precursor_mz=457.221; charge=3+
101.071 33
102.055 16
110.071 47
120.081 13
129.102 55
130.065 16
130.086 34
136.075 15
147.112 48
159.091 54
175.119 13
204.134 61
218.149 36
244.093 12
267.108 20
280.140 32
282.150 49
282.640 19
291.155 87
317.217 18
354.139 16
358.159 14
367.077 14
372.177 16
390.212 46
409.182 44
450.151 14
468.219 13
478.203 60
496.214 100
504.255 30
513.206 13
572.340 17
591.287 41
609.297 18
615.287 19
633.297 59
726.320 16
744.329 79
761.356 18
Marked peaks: 147.11 -> y1 | 204.13 -> y2 | 390.21 -> y3 | 504.26 -> y4 | 633.30 -> y5 | 761.36 -> y6 | 280.14 -> b3 | 409.18 -> b4 | 496.21 -> b5 | 609.30 -> b6 | 129.10 -> y1-H2O | 130.09 -> y1-NH3 | 615.29 -> y5-H2O | 744.33 -> y6-NH3 | 372.18 -> y6-H2O²⁺ | 478.20 -> b5-H2O | 591.29 -> b6-H2O | 468.22 -> a5 | 244.09 -> internal EN | 267.11 -> internal HE | 354.14 -> internal HES | 101.07 -> Imm-Q | 102.06 -> Imm-E | 110.07 -> Imm-H | 159.09 -> Imm-W
Rank 1: AAHESIQENWGK
Match confidence: 99%
Calculated monoisotopic mass: 1368.6422 Da; Explained intensity: 73%; Bonds covered: 9 of 11; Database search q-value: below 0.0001; Source protein: Omega-6 fatty acid desaturase, chloroplastic (FAD6, P46312); Measured neutral mass: 1368.641 Da

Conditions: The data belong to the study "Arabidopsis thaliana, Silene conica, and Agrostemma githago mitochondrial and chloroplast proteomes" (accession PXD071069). Sample details: organism: Arabidopsis thaliana; strain: Col-0; material: purified chloroplasts from rosette leaves; time: about 9 weeks after sowing; medium: potting mix, short day (10 h light); extract: PreOmics iST lysis, S-trap tryptic digest. Peptides were generated by digestion with trypsin. Instrument: Q Exactive HF (fragmentation by HCD).